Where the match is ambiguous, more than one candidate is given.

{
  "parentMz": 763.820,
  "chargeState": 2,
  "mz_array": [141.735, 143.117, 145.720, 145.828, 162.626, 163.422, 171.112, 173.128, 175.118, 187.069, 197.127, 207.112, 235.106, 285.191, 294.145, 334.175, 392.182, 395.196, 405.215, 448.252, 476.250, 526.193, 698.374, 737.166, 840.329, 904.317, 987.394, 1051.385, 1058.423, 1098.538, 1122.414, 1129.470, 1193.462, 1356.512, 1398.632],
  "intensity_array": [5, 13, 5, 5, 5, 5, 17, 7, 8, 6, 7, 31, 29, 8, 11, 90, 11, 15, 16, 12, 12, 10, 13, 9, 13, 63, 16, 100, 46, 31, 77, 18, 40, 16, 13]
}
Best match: GLYAAFDC[+119.0041]TATM[+15.9949]K, 85%
PTMs: cysteinylation on C8 and oxidation on M12
Molecular formula: C64H99N15O22S3
Bond coverage: 7 of 12
Protein: Pyruvate carboxylase, mitochondrial (PC, P11498)
Residues: 843-855
Measured neutral mass: 1525.625 Da
Residues whose order the peaks leave open: G1-L2, D7-A10, M12-K13
Peak assignments:
m/z 1051.39: y8
m/z 334.18: b3
m/z 1122.41: y9
m/z 904.32: y7
m/z 1058.42: y9-CH4SO
m/z 1193.46: y10
m/z 207.11: YA-CO internal
m/z 235.11: YA internal
m/z 171.11: b2
m/z 1356.51: y11
m/z 405.22: b4
m/z 395.20: y3
m/z 143.12: a2
m/z 476.25: b5
m/z 448.25: a5
m/z 294.15: y2
m/z 526.19: y8++

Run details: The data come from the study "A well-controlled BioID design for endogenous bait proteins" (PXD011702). The analysed material came from Homo sapiens. The study develops a BioID proximity-labelling design for endogenous p53 in which a T2A-BirA* module is knocked into the TP53 locus and a base editor converts T2A cleavage into a p53-BirA* fusion, giving isogenic control and bait populations. Endogenous-design samples are compared with forced overexpression of p53-BirA* and parental controls by label-free quantification after doxorubicin treatment, in biological triplicate. Digestion was done with trypsin. Recorded on Q Exactive. Note that fragments of known charge are reported as if singly charged.